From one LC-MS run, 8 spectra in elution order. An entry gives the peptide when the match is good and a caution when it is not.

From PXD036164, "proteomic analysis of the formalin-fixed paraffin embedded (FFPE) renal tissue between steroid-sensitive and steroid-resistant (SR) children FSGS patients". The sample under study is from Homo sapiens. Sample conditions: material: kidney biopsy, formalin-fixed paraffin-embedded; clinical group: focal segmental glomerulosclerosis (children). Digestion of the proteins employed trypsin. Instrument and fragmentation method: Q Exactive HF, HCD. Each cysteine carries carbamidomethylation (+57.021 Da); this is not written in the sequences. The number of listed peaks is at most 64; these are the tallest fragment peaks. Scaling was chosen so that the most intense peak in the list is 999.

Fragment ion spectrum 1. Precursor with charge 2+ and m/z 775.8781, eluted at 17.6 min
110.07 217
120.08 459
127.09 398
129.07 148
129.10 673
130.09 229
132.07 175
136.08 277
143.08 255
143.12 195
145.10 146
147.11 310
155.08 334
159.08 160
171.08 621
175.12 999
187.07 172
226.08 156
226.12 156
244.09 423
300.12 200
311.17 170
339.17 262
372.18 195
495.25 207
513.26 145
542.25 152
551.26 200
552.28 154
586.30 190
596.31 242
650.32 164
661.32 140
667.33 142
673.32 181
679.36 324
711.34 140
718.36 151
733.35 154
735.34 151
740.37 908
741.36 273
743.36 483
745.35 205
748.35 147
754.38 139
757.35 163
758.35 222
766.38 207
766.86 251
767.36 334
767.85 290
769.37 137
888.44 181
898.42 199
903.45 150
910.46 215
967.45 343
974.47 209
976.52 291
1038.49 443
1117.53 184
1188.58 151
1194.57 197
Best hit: ENIK[Formyl]ASTEVGEM[Oxidation]AK 0.90
Cleavages seen: 8 of 13; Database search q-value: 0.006
Fragment annotation:
| m/z | ion |
|---|---|
| 129.10 | y1-H2O |
| 130.09 | y1-NH3 |
| 147.11 | y1 |
| 226.08 | b2-H2O |
| 244.09 | b2 |
| 339.17 | b3-H2O |
| 495.25 | b4-H2O |
| 513.26 | b4 |
| 551.26 | y5 |
| 650.32 | y6 |
| 679.36 | y13-CH4SO²⁺ |
| 711.34 | y13²⁺ |
| 754.38 | b7-H2O |
| 766.86 | prec-H2O²⁺ |
| 767.36 | prec-NH3²⁺ |
| 903.45 | y9-CH4SO |
| 967.45 | y9 |
| 1038.49 | y10 |
| 1194.57 | y11 |

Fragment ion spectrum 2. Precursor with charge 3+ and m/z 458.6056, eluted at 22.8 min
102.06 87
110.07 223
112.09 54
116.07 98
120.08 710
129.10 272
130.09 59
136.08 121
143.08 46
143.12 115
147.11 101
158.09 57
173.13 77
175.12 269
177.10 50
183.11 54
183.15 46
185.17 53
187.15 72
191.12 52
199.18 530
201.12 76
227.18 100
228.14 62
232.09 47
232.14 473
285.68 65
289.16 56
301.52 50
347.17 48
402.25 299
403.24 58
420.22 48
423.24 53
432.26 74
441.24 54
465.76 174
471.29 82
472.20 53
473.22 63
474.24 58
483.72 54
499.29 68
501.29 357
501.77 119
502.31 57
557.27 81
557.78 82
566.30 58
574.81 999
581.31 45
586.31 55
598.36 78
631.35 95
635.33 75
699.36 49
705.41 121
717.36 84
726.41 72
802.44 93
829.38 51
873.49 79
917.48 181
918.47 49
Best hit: VQK[Methyl]EVAGFVLNR 0.70; VQKE[Methyl]VAGFVLNR 0.20
Too few site-determining ions to place the modification firmly.
Fragment annotation (top candidate):
| m/z | ion |
|---|---|
| 102.06 | imm E |
| 112.09 | imm R-NH3 |
| 120.08 | imm F |
| 158.09 | y1-NH3 |
| 175.12 | y1 |
| 228.14 | b2 |
| 289.16 | y2 |
| 402.25 | y3 |
| 471.29 | a4 |
| 499.29 | b4 |
| 598.36 | b5 |
| 631.35 | y5-NH3 |
| 705.41 | y6 |
| 726.41 | b7 |
| 873.49 | b8 |

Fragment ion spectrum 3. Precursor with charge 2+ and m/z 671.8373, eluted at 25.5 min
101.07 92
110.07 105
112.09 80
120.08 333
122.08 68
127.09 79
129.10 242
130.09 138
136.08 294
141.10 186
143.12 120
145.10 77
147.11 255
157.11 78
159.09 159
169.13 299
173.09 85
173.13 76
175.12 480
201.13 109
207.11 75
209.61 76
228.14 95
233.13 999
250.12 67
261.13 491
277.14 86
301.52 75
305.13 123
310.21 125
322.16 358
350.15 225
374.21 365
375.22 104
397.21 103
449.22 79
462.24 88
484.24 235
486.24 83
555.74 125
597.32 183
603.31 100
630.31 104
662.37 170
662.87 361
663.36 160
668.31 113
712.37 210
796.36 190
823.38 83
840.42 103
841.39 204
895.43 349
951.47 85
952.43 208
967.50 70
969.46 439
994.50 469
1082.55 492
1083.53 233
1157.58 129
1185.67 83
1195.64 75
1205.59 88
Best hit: M[Oxidation]LLQQ[Deamidated]DLSSYK 0.85; M[Oxidation]LLQ[Deamidated]QDLSSYK 0.10
Too few site-determining ions to place the modification firmly.
Cleavages seen: 8 of 10; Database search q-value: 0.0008
Fragment annotation (top candidate):
| m/z | ion |
|---|---|
| 101.07 | imm Q |
| 129.10 | y1-H2O |
| 130.09 | y1-NH3 |
| 136.08 | imm Y |
| 147.11 | y1 |
| 233.13 | a2 |
| 261.13 | b2 |
| 310.21 | b3-CH4SO |
| 374.21 | b3 |
| 397.21 | y3 |
| 484.24 | y4 |
| 597.32 | y5 |
| 823.38 | y7-H2O |
| 841.39 | y7 |
| 952.43 | y8-NH3 |
| 969.46 | y8 |
| 1082.55 | y9 |
| 1195.64 | y10 |

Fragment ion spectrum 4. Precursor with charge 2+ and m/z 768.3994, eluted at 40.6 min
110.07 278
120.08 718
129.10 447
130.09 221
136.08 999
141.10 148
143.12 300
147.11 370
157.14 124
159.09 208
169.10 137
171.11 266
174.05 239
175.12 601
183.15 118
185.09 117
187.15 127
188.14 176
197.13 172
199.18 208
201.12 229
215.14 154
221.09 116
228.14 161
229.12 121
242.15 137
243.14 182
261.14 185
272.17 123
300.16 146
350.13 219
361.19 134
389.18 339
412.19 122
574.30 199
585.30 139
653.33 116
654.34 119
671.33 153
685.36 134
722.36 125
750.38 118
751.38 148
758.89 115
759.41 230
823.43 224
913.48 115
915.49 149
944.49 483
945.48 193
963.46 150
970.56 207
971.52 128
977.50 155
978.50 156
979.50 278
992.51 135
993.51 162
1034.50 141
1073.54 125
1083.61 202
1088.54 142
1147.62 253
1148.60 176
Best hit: LGW[Dioxidation]PAGVTLDM[Oxidation]ISK 0.40
Fragment annotation:
| m/z | ion |
|---|---|
| 129.10 | y1-H2O |
| 130.09 | y1-NH3 |
| 143.12 | a2 |
| 147.11 | y1 |
| 159.09 | imm W |
| 171.11 | b2 |
| 228.14 | internal AGV |
| 361.19 | a3 |
| 389.18 | b3 |
| 574.30 | y11²⁺ |
| 759.41 | prec-H2O²⁺ |
| 823.43 | y7 |
| 979.50 | y9 |
| 1083.61 | y11-CH4SO |
| 1147.62 | y11 |

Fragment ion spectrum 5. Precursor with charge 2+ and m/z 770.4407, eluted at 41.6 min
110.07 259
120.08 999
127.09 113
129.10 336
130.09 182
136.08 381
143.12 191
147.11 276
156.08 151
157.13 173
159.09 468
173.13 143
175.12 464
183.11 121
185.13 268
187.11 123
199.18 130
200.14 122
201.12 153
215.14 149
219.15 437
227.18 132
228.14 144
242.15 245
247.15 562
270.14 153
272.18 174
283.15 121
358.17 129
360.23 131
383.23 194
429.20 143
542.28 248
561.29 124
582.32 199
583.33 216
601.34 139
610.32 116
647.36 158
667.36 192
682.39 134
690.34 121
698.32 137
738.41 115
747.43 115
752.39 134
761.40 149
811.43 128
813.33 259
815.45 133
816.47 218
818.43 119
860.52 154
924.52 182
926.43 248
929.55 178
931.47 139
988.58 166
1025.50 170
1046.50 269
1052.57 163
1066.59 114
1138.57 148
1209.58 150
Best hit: VFLQQLEVFM[Oxidation]K[Methyl]K 0.85
Cleavages seen: 8 of 11; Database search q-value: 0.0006
Fragment annotation:
| m/z | ion |
|---|---|
| 120.08 | imm F |
| 129.10 | y1-H2O |
| 130.09 | y1-NH3 |
| 147.11 | y1 |
| 219.15 | a2 |
| 247.15 | b2 |
| 360.23 | b3 |
| 582.32 | y9-NH3²⁺ |
| 583.33 | y4 |
| 647.36 | y10²⁺ |
| 682.39 | y5 |
| 811.43 | y6 |
| 860.52 | y7-CH4SO |
| 924.52 | y7 |
| 988.58 | y8-CH4SO |
| 1052.57 | y8 |

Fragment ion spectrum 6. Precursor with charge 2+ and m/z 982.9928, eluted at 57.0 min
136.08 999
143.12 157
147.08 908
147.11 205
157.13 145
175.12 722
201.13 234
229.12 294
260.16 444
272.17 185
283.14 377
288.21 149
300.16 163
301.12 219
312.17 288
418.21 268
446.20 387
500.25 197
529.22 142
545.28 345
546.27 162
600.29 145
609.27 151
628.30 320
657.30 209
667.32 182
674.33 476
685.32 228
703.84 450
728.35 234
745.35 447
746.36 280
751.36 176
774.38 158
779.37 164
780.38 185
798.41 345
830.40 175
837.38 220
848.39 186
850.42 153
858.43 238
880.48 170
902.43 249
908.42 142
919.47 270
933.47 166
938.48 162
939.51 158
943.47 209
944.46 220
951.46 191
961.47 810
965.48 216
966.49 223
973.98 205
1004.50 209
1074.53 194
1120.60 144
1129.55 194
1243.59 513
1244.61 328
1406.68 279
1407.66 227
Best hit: LDN[Deamidated]GQVGLYPANYVEAIQ 0.80; LDNGQ[Deamidated]VGLYPANYVEAIQ 0.15
Too few site-determining ions to place the modification firmly.
Fragment annotation (top candidate):
| m/z | ion |
|---|---|
| 136.08 | imm Y |
| 147.08 | y1 |
| 201.13 | a2 |
| 229.12 | b2 |
| 260.16 | y2 |
| 283.14 | internal PAN |
| 300.16 | internal VEA |
| 301.12 | internal N[Deamidated]GQ |
| 529.22 | b5 |
| 545.28 | internal PANYV |
| 628.30 | b6 |
| 685.32 | b7 |
| 780.38 | b8-H2O |
| 798.41 | b8 |
| 943.47 | b9-H2O |
| 944.46 | b9-H2O iso1 |
| 961.47 | b9 |
| 973.98 | prec-H2O²⁺ |
| 1004.50 | y9 |
| 1129.55 | b11 |
| 1243.59 | b12 |
| 1406.68 | b13 |

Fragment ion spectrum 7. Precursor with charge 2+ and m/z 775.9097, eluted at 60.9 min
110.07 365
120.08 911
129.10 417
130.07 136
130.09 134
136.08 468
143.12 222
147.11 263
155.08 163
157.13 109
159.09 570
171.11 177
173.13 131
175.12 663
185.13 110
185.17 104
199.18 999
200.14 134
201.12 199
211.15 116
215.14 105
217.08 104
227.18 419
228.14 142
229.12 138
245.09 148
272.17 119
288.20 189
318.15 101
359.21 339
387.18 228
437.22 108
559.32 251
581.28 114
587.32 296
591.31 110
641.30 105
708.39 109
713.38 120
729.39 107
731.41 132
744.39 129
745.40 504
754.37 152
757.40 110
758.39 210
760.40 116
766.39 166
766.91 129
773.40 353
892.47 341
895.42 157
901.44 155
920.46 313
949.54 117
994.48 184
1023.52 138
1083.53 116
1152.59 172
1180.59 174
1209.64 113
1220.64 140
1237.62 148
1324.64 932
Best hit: LLSGPYFWS[Formyl]LPSR 0.85
Cleavages seen: 9 of 12; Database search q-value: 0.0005
Fragment annotation:
| m/z | ion |
|---|---|
| 120.08 | imm F |
| 136.08 | imm Y |
| 155.08 | internal GP |
| 159.09 | imm W |
| 173.13 | internal LS-CO |
| 175.12 | y1 |
| 199.18 | a2 |
| 201.12 | internal LS |
| 211.15 | internal LP |
| 227.18 | b2 |
| 229.12 | internal S[Formyl]L |
| 318.15 | internal GPY |
| 359.21 | y3 |
| 587.32 | y5 |
| 760.40 | b7-H2O |
| 766.91 | prec-H2O²⁺ |
| 773.40 | y6 |
| 920.46 | y7 |
| 1083.53 | y8 |
| 1180.59 | y9 |
| 1237.62 | y10 |
| 1324.64 | y11 |

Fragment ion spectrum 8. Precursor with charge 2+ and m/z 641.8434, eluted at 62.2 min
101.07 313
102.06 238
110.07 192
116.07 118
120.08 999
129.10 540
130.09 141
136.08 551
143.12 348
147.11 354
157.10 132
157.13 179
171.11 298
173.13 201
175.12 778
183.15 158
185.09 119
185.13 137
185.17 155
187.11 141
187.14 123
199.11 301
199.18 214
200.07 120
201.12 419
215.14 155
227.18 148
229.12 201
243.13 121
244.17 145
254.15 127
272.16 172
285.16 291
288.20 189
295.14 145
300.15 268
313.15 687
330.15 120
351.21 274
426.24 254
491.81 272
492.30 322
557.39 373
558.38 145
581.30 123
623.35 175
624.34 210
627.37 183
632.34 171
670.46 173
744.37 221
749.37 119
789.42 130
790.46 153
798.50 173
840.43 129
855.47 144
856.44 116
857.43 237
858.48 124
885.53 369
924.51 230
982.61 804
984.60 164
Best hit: [Formyl]-GNLLIYTEFGK 0.90
Cleavages seen: 7 of 10; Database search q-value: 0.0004
Fragment annotation:
| m/z | ion |
|---|---|
| 102.06 | imm E |
| 120.08 | imm F |
| 129.10 | y1-H2O |
| 130.09 | y1-NH3 |
| 136.08 | imm Y |
| 147.11 | y1 |
| 187.11 | y2-NH3 |
| 200.07 | b2 |
| 285.16 | a3 |
| 295.14 | b3-H2O |
| 313.15 | b3 |
| 351.21 | y3 |
| 426.24 | b4 |
| 581.30 | y5 |
| 744.37 | y6 |
| 840.43 | y7-NH3 |
| 857.43 | y7 |